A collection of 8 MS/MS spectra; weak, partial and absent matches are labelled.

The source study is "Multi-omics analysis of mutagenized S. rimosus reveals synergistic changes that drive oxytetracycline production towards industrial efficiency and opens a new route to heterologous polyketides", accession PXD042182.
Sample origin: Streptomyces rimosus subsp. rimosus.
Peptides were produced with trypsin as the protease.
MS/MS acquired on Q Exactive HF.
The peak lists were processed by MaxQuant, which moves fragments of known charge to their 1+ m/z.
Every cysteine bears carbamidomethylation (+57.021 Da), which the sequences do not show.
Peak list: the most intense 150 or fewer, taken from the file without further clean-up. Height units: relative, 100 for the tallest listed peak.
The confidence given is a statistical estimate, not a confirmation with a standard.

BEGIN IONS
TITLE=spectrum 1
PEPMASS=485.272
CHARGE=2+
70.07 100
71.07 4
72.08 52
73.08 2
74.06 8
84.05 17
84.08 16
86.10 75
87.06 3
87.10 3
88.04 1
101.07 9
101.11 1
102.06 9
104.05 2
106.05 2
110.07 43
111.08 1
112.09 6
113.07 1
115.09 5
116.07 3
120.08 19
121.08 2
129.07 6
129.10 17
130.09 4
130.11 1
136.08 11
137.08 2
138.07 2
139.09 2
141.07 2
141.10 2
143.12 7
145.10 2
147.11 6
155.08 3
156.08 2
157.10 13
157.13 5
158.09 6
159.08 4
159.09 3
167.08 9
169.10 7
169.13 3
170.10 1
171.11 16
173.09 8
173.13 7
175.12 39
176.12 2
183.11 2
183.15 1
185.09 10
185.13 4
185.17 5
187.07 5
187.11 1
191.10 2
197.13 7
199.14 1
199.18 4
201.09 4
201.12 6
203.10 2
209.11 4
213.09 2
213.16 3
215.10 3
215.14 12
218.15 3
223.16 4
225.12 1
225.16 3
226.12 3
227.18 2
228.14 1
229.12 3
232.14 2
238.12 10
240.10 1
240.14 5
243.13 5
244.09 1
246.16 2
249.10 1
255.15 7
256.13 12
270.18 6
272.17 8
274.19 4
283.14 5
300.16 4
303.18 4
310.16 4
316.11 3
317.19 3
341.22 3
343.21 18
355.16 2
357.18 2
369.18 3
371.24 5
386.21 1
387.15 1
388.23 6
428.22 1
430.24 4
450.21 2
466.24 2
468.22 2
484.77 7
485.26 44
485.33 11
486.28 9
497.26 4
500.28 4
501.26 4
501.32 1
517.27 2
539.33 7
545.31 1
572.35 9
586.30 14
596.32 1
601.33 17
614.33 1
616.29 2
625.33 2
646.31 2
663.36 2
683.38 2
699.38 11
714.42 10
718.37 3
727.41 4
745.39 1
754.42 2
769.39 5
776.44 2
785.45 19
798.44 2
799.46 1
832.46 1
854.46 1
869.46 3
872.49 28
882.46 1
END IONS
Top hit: PSALTEVPR
Confidence: 0.99
Backbone bonds with an ion: 8 of 8
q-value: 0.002
Species: Streptomyces rimosus
Labelled peaks:
P immonium 70.07
P immonium isotope 71.07
V immonium 72.08
V immonium isotope 73.08
T immonium 74.06
E-H2O immonium 84.05
L/I immonium 86.10
L/I immonium isotope 87.10
E immonium 102.06
R-NH3 immonium 112.09
int SA-H2O 141.07
a2 157.10
int AL-CO 157.13
y1-NH3 158.09
int SA 159.08
b2-H2O 167.08
int VP-CO 169.13
y1 175.12
y1 isotope 176.12
b2 185.09
int AL 185.13
int VP 197.13
int EV-CO 201.12
int LT 215.14
a3 228.14
int EV 229.12
b3-H2O 238.12
y2-NH3 255.15
b3 256.13
y2 272.17
y3 371.24
y4 500.28
y5 601.33
y6 714.42
y7 785.45
y8 872.49

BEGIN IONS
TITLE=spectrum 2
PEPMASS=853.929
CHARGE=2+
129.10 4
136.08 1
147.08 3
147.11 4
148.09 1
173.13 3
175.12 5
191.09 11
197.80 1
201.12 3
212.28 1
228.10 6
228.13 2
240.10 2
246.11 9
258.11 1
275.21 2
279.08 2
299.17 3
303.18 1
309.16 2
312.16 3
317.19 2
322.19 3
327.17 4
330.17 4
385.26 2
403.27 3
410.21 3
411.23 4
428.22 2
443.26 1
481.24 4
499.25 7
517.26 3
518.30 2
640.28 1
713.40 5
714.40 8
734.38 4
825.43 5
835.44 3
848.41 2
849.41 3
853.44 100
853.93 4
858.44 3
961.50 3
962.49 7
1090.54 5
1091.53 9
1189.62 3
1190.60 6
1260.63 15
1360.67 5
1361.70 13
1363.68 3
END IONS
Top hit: SGTVTAVELDTN(deam)DQKK
Confidence: 0.75
Lower-ranked matches: SGTVTAVELDTNDQKK isolated at M+1, 0.20
Deamidation and a 13C precursor both add about 1 Da.
Species: Streptomyces rimosus
Labelled peaks (top candidate):
y1-H2O 129.10
y1 147.11
b3-H2O 228.10
b3 246.11
y2 275.21
int LDT-H2O 312.16
b4-H2O 327.17
int LDT 330.17
y3-H2O 385.26
y3 403.27
b5-H2O 428.22
b6-H2O 499.25
b6 517.26
y4 518.30
y6 734.38
y7 849.41
parent++ 853.93
y8 962.49
y9 1091.53
y10 1190.60

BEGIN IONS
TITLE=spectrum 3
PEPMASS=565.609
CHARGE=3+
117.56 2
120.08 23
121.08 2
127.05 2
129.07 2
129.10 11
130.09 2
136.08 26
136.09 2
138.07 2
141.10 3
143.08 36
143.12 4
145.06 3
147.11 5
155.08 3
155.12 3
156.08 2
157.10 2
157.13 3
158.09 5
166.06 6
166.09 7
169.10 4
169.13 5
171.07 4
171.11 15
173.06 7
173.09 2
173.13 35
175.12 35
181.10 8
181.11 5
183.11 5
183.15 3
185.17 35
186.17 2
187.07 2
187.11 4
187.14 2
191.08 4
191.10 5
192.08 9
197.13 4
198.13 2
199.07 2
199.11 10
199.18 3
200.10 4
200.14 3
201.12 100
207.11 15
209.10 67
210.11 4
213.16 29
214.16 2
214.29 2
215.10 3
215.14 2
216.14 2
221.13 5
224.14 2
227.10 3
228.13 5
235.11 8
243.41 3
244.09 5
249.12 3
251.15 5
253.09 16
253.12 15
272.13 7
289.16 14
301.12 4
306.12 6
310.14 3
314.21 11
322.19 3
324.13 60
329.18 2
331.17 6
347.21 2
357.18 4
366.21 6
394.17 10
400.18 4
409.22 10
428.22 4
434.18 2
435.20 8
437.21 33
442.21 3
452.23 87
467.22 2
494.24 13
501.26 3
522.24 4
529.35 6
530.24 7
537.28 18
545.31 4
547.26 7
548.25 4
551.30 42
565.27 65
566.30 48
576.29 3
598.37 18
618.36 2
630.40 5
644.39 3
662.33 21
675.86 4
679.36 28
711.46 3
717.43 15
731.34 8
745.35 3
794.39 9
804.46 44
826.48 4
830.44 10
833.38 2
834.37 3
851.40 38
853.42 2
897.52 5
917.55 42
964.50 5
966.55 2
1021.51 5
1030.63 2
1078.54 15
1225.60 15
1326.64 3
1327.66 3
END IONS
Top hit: AAEPTFGGLGDQVYNR
Confidence: 0.99
Backbone bonds with an ion: 14 of 15
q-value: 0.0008
Species: Streptomyces rimosus
Labelled peaks:
F immonium 120.08
F immonium isotope 121.08
Y immonium 136.08
b2 143.08
y1-NH3 158.09
y1 175.12
int GGL 228.13
b3 272.13
y2 289.16
int GDQ 301.12
int GDQV 400.18
y3-NH3 435.20
y3 452.23
y4 551.30
y5-NH3 662.33
y5 679.36
b8 731.34
y6 794.39
y7-H2O 833.38
y7-NH3 834.37
y7 851.40
y8 964.50
y9 1021.51
y10 1078.54
y11 1225.60
y12 1326.64

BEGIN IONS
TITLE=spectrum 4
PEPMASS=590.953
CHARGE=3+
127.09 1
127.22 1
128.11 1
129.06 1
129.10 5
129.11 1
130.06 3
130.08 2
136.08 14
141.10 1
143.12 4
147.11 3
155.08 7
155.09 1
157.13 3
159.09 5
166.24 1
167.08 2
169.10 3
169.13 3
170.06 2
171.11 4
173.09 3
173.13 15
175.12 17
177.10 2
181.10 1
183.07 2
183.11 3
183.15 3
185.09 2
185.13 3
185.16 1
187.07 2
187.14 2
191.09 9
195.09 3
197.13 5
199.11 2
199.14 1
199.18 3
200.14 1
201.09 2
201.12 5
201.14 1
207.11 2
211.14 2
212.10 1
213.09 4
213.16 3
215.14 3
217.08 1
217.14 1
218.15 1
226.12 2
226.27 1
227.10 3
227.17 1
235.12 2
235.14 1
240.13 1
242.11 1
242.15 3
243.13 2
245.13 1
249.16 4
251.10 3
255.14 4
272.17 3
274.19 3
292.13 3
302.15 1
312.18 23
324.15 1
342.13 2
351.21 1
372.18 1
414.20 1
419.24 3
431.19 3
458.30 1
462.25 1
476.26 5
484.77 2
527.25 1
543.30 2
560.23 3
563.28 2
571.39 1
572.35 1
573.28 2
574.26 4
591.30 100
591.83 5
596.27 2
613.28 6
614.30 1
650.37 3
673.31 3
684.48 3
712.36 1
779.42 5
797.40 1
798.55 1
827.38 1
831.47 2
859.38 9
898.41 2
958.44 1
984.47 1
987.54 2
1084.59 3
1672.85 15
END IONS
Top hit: SIPGFEELADVWN(deam)HR
Confidence: 0.98
Backbone bonds with an ion: 7 of 14
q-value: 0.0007
Species: Streptomyces rimosus
Labelled peaks:
W immonium 159.09
a2 173.13
y1 175.12
b2-H2O 183.11
b2 201.12
int PGF 302.15
y2 312.18
int EEL 372.18
y6++ 414.20
int PGFE 431.19
int PGFEE 560.23
y4 613.28
y5 712.36
y6 827.38
y7 898.41

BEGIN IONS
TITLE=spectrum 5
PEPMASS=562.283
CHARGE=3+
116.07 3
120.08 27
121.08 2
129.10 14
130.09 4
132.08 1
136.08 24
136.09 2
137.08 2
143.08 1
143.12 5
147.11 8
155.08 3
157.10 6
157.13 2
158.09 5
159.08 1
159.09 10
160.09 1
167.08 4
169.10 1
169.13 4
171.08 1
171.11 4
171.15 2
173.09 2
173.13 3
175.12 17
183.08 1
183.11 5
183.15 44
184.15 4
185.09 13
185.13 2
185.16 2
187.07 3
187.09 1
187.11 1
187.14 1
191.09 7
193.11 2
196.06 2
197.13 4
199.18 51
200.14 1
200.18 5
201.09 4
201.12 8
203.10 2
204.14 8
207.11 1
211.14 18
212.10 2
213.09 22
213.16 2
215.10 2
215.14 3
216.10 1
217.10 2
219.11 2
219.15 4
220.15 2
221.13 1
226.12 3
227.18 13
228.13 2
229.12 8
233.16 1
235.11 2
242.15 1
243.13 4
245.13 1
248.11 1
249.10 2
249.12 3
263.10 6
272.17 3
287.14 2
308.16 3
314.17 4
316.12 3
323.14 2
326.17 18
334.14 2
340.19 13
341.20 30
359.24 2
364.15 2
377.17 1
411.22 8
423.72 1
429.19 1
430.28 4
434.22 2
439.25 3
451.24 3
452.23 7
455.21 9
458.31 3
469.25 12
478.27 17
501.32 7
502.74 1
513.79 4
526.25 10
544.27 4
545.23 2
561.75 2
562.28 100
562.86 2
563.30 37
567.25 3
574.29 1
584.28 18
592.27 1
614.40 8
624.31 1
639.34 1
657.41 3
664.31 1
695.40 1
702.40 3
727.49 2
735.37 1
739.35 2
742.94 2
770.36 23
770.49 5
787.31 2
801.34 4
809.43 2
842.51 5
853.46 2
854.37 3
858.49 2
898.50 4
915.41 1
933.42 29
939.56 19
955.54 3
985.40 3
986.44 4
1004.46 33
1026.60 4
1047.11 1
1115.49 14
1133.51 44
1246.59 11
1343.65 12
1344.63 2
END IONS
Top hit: ILDPIEAYWDQHGK
Confidence: 0.99
Backbone bonds with an ion: 12 of 13
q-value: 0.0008
Species: Streptomyces rimosus
Labelled peaks:
y1-H2O 129.10
y1-NH3 130.09
Y immonium 136.08
Y immonium isotope 137.08
y1 147.11
W immonium 159.09
W immonium isotope 160.09
int EA-CO 173.09
int EA-H2O 183.08
int PI-CO 183.15
int PI-CO isotope 184.15
int DP-CO 185.09
y2-NH3 187.11
a2 199.18
a2 isotope 200.18
int EA 201.09
int LD-CO 201.12
y2 204.14
int AY-CO 207.11
int PI 211.14
int DP 213.09
int IE-CO 215.14
b2 227.18
int LD 229.12
int AY 235.11
int IE 243.13
int IEA 314.17
int QHG 323.14
int LDP 326.17
int PIE 340.19
y3 341.20
int EAY 364.15
y6-NH3++ 377.17
int PIEA 411.22
b4 439.25
y4-H2O 451.24
y4-NH3 452.23
int DPIE 455.21
y4 469.25
y8++ 502.74
parent+++ 562.28
y9++ 567.25
int PIEAY 574.29
y5 584.28
y6 770.36
y7-H2O 915.41
y7 933.42
y8-H2O 986.44
y8 1004.46
y9-H2O 1115.49
y9 1133.51
y10 1246.59
y11 1343.65

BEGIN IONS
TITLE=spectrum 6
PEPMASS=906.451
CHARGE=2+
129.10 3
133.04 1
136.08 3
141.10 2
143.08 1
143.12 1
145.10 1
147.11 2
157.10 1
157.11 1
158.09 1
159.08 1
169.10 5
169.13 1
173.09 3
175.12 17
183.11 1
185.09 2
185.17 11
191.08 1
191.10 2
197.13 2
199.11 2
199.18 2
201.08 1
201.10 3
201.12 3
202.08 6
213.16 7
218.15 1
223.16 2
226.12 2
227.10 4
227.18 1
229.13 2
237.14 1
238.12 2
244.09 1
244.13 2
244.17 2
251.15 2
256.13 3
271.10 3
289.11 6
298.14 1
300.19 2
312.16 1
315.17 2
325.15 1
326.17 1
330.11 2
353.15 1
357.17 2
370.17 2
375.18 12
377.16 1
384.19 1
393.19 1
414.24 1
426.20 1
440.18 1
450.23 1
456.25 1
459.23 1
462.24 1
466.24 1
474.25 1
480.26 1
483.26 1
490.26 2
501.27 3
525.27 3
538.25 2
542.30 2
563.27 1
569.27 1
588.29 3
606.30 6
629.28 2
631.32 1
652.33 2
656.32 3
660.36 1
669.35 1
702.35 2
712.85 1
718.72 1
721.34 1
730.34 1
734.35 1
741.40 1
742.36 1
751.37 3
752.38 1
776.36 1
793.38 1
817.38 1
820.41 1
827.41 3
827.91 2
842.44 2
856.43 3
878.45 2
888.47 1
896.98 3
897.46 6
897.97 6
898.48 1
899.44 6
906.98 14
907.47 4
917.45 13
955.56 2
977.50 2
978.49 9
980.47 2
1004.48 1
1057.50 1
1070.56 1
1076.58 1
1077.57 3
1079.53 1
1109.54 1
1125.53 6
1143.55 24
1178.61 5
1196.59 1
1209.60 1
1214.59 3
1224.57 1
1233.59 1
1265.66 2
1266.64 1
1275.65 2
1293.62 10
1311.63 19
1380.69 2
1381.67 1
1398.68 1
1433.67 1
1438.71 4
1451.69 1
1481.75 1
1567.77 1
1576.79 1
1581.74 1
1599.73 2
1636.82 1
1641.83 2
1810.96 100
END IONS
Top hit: VISNSPAPEPVDNVW(diox)R
Confidence: 0.90
Backbone bonds with an ion: 12 of 15
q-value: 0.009
Species: Streptomyces rimosus
Labelled peaks:
y1-H2O 157.11
y1-NH3 158.09
y1 175.12
a2 185.17
b2 213.16
int SPA-H2O 238.12
int SPA 256.13
int SNS-H2O 271.10
int SNS 289.11
int APE 298.14
b3 300.19
int PVD 312.16
int ISN 315.17
int EPV 326.17
int NSPA 370.17
y2-H2O 375.18
y2 393.19
b4 414.24
int PVDN 426.20
y3-H2O 474.25
b5-H2O 483.26
b5 501.27
int PEPVD 538.25
y9-H2O++ 563.27
y4-H2O 588.29
y4 606.30
b7-NH3 652.33
y11++ 656.32
b7 669.35
y5 721.34
y6 820.41
parent-H2O++ 897.46
y7-H2O 899.44
y7 917.45
y9-H2O 1125.53
y9 1143.55
y10-H2O 1196.59
y10 1214.59
y11-H2O 1293.62
y11 1311.63
y12-NH3 1381.67
y12 1398.68
y14-H2O 1581.74
y14 1599.73

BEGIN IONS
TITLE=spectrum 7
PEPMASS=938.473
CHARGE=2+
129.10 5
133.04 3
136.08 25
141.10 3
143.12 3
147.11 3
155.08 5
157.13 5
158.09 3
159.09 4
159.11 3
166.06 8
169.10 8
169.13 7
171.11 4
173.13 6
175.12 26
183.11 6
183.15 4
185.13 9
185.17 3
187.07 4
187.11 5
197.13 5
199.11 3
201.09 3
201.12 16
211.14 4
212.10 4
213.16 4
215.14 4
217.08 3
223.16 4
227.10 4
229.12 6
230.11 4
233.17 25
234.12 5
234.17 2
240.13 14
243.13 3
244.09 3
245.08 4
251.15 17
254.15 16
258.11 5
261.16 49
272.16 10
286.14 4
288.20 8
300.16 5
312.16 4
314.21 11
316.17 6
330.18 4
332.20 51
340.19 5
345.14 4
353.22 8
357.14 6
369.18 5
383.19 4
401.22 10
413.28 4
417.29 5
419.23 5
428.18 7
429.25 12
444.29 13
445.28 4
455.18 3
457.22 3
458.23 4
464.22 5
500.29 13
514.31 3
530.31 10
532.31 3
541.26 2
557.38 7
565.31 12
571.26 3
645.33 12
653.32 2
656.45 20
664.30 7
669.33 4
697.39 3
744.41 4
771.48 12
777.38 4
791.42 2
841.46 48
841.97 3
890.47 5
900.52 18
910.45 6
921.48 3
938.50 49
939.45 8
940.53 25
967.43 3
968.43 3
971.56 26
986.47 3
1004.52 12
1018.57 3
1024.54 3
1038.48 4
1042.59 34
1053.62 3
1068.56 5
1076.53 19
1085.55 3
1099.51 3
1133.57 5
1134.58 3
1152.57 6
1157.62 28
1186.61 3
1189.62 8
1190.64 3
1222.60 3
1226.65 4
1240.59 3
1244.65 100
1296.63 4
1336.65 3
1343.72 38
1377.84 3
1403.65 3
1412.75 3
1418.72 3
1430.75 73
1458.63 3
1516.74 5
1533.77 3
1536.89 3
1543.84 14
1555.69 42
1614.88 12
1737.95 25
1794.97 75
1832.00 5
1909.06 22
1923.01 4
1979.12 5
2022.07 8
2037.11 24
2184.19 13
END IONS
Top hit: ISAADTQIGELIAEAMDK
Confidence: 0.90
Backbone bonds with an ion: 11 of 17
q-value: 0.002
Species: Streptomyces rimosus
Labelled peaks:
y1-H2O 129.10
y1 147.11
a2 173.13
b2-H2O 183.11
b2 201.12
b3-H2O 254.15
b3 272.16
b5 458.23
y4 464.22
b6-H2O 541.26
y6 664.30
b7-H2O 669.33
y7 777.38
y8 890.47
b10 986.47
y10 1076.53
y11 1189.62
b14 1412.75
y13 1418.72
y14-NH3 1516.74
y14 1533.77

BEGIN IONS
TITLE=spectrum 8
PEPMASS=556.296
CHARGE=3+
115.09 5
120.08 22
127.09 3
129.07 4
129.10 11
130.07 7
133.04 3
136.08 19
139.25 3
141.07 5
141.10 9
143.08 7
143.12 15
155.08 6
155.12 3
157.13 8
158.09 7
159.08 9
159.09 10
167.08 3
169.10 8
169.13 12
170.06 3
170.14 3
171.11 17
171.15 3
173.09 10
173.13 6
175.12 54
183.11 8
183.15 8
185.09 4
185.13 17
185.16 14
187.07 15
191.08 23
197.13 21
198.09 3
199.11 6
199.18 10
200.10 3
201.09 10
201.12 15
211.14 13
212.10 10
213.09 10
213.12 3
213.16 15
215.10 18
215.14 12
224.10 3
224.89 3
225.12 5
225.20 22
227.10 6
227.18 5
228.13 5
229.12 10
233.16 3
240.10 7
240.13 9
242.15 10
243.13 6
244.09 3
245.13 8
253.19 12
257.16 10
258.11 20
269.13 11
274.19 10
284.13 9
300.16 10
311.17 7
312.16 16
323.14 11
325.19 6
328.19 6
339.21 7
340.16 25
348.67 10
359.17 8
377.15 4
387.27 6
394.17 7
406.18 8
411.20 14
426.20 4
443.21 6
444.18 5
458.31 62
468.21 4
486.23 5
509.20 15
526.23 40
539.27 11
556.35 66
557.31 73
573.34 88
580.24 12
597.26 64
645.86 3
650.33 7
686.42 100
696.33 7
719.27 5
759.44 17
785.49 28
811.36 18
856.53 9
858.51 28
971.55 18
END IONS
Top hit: (+26)-QNAADAVDAVLDAIVR
Confidence: 0.90
Backbone bonds with an ion: 15 of 15
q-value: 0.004
Species: Streptomyces rimosus
Labelled peaks:
int AA-CO 115.09
a1 127.09
int AA 143.08
int AV-CO 143.12
b1 155.08
int AI-CO 157.13
y1-NH3 158.09
int AD-CO 159.08
int AV 171.11
y1 175.12
int AI 185.13
int VL-CO 185.16
int AD 187.07
int LD-CO 201.12
int VL 213.16
int VD 215.10
int LD 229.12
y2-NH3 257.16
int AAD 258.11
b2 269.13
y2 274.19
int LDA 300.16
b3-NH3 323.14
b3 340.16
y3 387.27
b4-NH3 394.17
b4 411.20
y4 458.31
b5-NH3 509.20
b5 526.23
y5 573.34
b6-NH3 580.24
b6 597.26
y6 686.42
b7 696.33
y7 785.49
b8 811.36
y8 856.53
y9 971.55